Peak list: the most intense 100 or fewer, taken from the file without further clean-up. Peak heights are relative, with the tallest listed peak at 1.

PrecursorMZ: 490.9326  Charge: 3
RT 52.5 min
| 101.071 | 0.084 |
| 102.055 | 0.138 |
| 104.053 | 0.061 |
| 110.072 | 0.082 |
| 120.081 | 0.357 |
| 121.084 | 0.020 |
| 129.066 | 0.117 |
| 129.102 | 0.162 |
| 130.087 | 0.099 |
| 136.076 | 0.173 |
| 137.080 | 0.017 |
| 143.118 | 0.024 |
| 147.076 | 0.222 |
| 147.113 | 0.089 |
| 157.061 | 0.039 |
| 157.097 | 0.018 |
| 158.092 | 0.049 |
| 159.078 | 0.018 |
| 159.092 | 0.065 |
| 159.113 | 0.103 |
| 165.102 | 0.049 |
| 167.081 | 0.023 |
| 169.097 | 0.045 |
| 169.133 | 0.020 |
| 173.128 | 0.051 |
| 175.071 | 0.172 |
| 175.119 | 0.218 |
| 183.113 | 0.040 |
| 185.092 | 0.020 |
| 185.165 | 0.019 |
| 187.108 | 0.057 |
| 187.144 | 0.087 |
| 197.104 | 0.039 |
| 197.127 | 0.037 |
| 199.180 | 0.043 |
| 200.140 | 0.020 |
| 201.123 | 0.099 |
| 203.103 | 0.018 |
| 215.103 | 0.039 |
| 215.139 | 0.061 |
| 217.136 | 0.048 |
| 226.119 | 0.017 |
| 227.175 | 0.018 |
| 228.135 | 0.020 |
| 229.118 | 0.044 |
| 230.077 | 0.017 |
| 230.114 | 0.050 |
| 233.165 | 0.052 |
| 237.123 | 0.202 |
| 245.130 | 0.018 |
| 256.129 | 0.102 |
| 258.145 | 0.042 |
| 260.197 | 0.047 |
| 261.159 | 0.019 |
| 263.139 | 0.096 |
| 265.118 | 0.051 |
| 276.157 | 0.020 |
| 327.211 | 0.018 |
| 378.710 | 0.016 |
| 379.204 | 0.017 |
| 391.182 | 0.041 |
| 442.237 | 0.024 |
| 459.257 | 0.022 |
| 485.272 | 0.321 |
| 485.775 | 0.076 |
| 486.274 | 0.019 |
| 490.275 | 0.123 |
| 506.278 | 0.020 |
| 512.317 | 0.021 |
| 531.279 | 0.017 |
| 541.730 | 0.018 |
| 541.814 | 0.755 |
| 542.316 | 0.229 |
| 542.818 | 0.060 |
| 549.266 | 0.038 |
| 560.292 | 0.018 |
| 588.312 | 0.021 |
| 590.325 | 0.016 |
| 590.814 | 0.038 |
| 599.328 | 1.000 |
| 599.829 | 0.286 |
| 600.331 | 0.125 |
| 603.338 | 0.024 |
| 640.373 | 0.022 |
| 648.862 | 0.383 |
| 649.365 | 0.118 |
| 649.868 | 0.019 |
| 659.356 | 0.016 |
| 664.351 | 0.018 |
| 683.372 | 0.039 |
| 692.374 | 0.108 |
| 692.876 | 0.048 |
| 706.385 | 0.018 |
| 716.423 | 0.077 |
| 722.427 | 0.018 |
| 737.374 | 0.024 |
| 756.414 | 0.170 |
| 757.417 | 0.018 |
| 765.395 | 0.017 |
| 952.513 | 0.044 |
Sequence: SSVDLGRPVQAWR
Assignment confidence: 0.99
PTMs: none
Formula: C64H103N21O19
Organism: Homo sapiens
Neutral mass: 1469.776 Da
Assignments: 175.119 y1, 560.292 y4, 659.356 y5, 756.414 y6, 378.710 y6^2+, 485.272 y8^2+, 541.814 y9^2+, 599.328 y10^2+, 648.862 y11^2+, 692.374 y12^2+, 175.071 b2, 158.092 y1-NH3, 952.513 y8-NH3, 590.325 y10-H2O^2+, 590.814 y10-NH3^2+, 683.372 y12-H2O^2+, 157.061 b2-H2O, 256.129 b3-H2O, 147.076 a2, 159.113 internal SV-CO, 169.097 internal SV-H2O, 169.133 internal PV-CO, 187.108 internal SV, 197.127 internal PV, 200.140 internal VQ-CO, 201.123 internal DL-CO, 215.103 internal VD, 228.135 internal VQ, 229.118 internal DL, 327.211 internal LGR, 442.237 internal DLGR, 101.071 Imm-Q, 159.092 Imm-W, 485.775 y8^2+ M+1, 486.274 y8^2+ M+2, 542.316 y9^2+ M+1, 542.818 y9^2+ M+2, 599.829 y10^2+ M+1, 600.331 y10^2+ M+2, 649.365 y11^2+ M+1, 649.868 y11^2+ M+2, 692.876 y12^2+ M+1, 757.417 y6 M+1

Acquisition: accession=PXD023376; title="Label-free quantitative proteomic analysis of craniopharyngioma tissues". Organism(s): Homo sapiens. The peptides result from digestion with trypsin. How were the spectra acquired? On Q Exactive Plus, using HCD.